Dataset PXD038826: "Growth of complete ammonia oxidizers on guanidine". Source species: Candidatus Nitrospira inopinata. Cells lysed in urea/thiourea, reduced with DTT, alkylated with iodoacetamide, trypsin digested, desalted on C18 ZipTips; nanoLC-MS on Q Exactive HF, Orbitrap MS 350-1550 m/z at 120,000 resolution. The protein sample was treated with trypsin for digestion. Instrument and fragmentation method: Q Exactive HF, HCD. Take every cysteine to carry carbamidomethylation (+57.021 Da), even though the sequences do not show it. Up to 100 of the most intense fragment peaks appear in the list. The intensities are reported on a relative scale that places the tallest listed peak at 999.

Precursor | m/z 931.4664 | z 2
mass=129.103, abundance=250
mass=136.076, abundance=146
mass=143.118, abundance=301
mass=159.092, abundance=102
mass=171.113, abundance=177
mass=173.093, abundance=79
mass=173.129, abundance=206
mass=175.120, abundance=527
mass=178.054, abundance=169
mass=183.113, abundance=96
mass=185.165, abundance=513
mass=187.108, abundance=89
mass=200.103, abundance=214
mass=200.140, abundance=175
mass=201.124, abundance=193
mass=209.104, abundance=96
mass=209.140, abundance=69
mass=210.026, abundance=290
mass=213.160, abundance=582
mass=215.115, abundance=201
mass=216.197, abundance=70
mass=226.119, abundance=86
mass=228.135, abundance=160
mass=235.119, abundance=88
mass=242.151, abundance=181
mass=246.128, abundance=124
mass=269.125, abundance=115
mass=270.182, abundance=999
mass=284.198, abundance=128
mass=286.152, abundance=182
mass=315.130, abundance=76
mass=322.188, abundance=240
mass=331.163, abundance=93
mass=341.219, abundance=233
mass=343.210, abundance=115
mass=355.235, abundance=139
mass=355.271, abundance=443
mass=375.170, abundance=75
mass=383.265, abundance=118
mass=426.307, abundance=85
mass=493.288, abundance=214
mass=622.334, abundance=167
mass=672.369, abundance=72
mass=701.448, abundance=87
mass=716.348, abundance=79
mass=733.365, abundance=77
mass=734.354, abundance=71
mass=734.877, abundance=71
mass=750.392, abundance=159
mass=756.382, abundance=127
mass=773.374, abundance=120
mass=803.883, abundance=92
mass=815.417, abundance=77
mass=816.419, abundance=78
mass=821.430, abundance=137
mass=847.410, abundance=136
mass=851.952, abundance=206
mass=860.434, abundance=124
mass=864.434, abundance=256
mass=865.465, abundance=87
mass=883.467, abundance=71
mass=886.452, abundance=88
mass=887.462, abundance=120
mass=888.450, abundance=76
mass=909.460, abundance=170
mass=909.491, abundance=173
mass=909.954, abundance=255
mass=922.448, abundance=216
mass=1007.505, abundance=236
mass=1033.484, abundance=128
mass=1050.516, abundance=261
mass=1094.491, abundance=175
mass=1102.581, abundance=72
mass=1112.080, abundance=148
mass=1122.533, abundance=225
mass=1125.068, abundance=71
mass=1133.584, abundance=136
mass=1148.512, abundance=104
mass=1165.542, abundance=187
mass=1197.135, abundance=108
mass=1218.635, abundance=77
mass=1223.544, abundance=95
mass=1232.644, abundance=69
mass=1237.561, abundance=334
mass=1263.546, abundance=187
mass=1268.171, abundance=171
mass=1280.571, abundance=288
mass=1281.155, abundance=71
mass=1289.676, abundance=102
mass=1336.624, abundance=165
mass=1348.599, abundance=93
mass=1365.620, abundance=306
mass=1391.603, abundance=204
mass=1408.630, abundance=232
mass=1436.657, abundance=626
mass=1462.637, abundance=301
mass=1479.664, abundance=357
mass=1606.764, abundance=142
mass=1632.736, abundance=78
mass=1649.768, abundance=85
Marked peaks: 175.12 = y1 +R, 322.19 = y2 +F, 493.29 = y3 +K[Carbamyl], 622.33 = y4 +E, 750.39 = y5 +Q, 864.43 = y6 +N, 1050.52 = y7 +W, 1165.54 = y8 +D, 1280.57 = y9 +D, 1408.63 = y10 +Q, 1479.66 = y11 +A, 1649.77 = y13 +GI, 213.16 = b2 +VL, 270.18 = b3 +G, 383.27 = b4 +I, 733.37 = y5-NH3, 847.41 = y6-NH3, 1033.48 = y7-NH3, 1148.51 = y8-NH3, 1263.55 = y9-NH3, 1391.60 = y10-NH3, 1462.64 = y11-NH3, 1632.74 = y13-NH3, 185.17 = a2, 355.27 = a4, 242.15 = internal-GIA, 284.20 = internal-LGI, 315.13 = internal-AQD, 355.24 = internal-LGIA, 159.09 = W immonium
Possible peptides:
1) VLGIAQDDWNQEK[Carbamyl]FR - probable
Chemical formula: C82H124N24O26
Theoretical neutral mass: 1860.9119 Da
Error: +3.4 ppm
Share of listed intensity explained: 42%
Organism: Candidatus Nitrospira
Residues whose order the peaks leave open: V1-L2